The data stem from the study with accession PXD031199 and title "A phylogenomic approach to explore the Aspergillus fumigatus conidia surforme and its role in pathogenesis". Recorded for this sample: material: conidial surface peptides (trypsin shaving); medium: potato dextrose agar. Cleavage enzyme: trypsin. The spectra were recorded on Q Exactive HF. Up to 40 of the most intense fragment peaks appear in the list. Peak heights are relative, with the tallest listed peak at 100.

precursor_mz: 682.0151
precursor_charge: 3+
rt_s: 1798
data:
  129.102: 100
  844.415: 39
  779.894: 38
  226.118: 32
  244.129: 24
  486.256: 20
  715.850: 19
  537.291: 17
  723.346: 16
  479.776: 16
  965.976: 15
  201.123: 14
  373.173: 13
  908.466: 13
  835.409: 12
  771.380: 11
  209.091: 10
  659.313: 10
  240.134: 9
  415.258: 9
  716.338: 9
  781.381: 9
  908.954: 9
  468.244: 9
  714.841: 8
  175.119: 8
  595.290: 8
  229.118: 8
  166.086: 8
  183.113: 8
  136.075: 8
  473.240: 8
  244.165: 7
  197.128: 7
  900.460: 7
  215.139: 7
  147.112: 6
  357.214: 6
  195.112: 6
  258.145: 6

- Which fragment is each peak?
  147.112 y1+, 415.258 y6++, 479.776 y7++, 537.291 y8++, 659.313 y10++, 723.346 y11++, 779.894 y12++, 844.415 y13++, 908.466 y14++, 965.976 y15++, 229.118 b2+, 357.214 b3+, 486.256 b4+, 129.102 y1-H2O+, 258.145 y2-H2O+, 714.841 y11-NH3++, 771.380 y12-NH3++, 835.409 y13-H2O++, 468.244 b4-H2O+, 201.123 a2+, 244.129 internal DK, 373.173 internal DKE

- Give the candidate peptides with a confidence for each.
  IDKELQEDDEQRLREK
Probability: 0.99

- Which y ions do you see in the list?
  y1, y6, y7, y8, y10, y11, y12, y13, y14 and y15.